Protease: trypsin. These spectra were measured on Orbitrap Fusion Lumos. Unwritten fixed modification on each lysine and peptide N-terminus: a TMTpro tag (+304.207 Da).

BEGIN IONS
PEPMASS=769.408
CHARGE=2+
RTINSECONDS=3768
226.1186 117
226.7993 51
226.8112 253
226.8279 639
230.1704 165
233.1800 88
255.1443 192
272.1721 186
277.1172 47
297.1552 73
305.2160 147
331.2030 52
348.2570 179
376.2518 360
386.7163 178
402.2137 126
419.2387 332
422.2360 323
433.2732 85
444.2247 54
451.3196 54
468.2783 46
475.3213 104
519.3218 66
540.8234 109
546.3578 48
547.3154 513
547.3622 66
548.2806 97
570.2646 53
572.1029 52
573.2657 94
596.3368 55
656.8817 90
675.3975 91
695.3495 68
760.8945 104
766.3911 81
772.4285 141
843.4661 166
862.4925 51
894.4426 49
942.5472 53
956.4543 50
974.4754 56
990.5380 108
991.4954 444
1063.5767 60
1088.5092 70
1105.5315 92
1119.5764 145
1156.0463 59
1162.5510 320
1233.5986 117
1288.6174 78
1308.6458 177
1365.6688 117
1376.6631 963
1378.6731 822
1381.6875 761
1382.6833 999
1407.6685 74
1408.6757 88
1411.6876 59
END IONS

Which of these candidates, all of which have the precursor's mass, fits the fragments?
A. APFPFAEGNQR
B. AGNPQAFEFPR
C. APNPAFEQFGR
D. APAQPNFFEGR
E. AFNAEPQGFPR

Best fit: B
The counts of b and y ions that match are 2 for A, 16 for B, 2 for C, 2 for D and 5 for E.

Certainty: confident, 99%
Fragment annotation: 255.14 is y2-NH3 | 272.17 is y2 | 297.16 is internal PQA | 305.22 is tag ion | 348.26 is a1 | 376.25 is b1 | 402.21 is y3-NH3 | 419.24 is y3 | 433.27 is b2 | 444.22 is internal PQAF | 519.32 is a3 | 547.32 is b3 | 548.28 is y4 | 573.27 is y10-NH3²⁺ | 695.35 is y5 | 760.89 is prec-NH3²⁺ | 766.39 is y6 | 772.43 is b5 | 843.47 is b6 | 894.44 is y7 | 974.48 is y8-NH3 | 990.54 is b7 | 991.50 is y8 | 1088.51 is y9-NH3 | 1105.53 is y9 | 1119.58 is b8 | 1162.55 is y10